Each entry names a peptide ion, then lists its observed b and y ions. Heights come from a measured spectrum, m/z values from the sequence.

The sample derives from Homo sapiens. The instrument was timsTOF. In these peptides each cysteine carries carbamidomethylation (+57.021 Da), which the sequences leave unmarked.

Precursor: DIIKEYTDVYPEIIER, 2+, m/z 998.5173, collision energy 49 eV
229.118 70 b2
342.202 48 b3
417.246 61 y3
530.330 49 y4
599.340 100 b5
659.372 9 y5
756.425 61 y6
863.451 22 b7
919.488 48 y7
1018.557 51 y8
1077.546 51 b9
1133.584 64 y9
1234.631 36 y10
1240.610 17 b10
1397.695 7 y11
1526.737 54 y12

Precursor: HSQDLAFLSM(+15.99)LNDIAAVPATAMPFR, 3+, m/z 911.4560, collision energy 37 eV
445.731 100 y8 2+
652.305 72 b6
744.843 76 b13 2+
799.373 25 b7
801.385 83 b14 2+
836.904 73 b15 2+
890.455 31 y8
912.457 95 b8
989.524 61 y9
1060.561 53 y10
1146.525 56 b10

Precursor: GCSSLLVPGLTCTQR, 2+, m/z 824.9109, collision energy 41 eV
404.225 71 y3
618.292 55 b6
665.304 53 y5
717.360 42 b7
835.409 22 y7
932.462 72 y8
1031.530 100 y9
1144.614 7 y10

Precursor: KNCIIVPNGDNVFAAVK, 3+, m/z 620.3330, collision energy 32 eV
388.255 51 y4
403.176 48 b3
460.745 66 y9 2+
516.260 82 b4
535.324 14 y5
629.344 100 b5
634.392 28 y6
728.412 86 b6
748.435 42 y7
920.484 55 y9